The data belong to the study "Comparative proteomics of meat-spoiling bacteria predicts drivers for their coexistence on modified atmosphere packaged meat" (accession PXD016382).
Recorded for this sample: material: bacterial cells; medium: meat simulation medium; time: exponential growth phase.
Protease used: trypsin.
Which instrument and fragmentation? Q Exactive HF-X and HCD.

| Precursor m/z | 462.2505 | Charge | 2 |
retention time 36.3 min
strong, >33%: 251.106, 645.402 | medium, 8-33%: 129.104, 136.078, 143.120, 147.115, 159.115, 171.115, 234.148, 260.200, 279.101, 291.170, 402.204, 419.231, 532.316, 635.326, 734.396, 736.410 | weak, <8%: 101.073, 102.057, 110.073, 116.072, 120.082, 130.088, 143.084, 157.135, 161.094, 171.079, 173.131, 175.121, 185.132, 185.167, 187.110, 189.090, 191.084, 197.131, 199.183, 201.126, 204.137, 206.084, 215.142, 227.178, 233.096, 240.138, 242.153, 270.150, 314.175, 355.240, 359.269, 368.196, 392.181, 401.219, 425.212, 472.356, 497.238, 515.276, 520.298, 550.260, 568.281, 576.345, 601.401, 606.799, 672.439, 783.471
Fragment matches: y1 +K 147.115, y2 +G 204.137, y3 +S 291.170, y4 +Q 419.231, y5 +I 532.316, y6 +L 645.402, b2 +DY 279.101, y1-H2O 129.104, y1-NH3 130.088, y2-NH3 187.110, y4-H2O 401.219, y4-NH3 402.204, a2 251.106, internal LI-CO 199.183, internal LI 227.178, internal IQ 242.153, internal LIQ 355.240, imm Q 101.073, imm Y 136.078
Interpretation: DYLIQSGK
Confidence: 99%
Theoretical neutral mass: 922.4760 Da; Precursor mass error: +11.3 ppm; Matched intensity: 57%; Bonds covered: 6 of 7; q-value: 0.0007; Protein match: Mini-ribonuclease 3 (mrnC, A0AAW9JSM2); Position in protein: 29-36; Precursor neutral mass: 922.486 Da; Residues the ladder does not order: D1-Y2